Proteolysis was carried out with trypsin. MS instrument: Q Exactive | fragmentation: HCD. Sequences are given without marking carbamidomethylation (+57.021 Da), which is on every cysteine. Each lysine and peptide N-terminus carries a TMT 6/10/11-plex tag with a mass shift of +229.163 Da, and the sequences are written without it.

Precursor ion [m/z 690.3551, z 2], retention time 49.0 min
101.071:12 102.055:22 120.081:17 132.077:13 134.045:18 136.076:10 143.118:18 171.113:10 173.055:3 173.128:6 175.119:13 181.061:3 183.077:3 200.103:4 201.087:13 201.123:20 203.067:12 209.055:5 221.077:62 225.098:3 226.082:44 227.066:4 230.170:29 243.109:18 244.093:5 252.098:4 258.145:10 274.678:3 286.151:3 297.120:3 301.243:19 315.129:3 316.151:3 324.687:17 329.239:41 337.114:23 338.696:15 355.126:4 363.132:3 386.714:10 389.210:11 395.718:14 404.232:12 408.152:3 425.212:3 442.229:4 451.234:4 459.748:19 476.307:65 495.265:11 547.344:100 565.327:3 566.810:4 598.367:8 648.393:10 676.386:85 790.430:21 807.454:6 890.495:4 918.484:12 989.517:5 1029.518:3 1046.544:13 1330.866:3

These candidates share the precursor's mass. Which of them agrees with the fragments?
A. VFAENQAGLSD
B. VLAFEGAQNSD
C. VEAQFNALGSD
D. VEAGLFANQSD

A (VFAENQAGLSD). For the b and y ions, the match counts are 10 for A, 3 for B, 5 for C and 3 for D.

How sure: confident
Annotation: 101.071 Imm-Q, 102.055 Imm-E, 120.081 Imm-F, 134.045 y1, 143.118 int(GL-CO), 171.113 int(GL), 173.128 int(LS-CO), 183.077 int(AE-H2O), 200.103 int(QA), 201.087 int(AE), 201.123 int(LS), 203.067 y2-H2O, 221.077 y2, 226.082 int(EN-H2O), 230.170 whole tag, 243.109 int(NQ), 244.093 int(EN), 258.145 int(GLS), 297.120 int(AEN-H2O), 301.243 a1, 315.129 int(AEN), 316.151 y3-H2O, 329.239 b1, 476.307 b2, 547.344 b3, 648.393 a4, 676.386 b4, 790.430 b5, 890.495 a6, 918.484 b6, 989.517 b7, 1029.518 b8-NH3, 1046.544 b8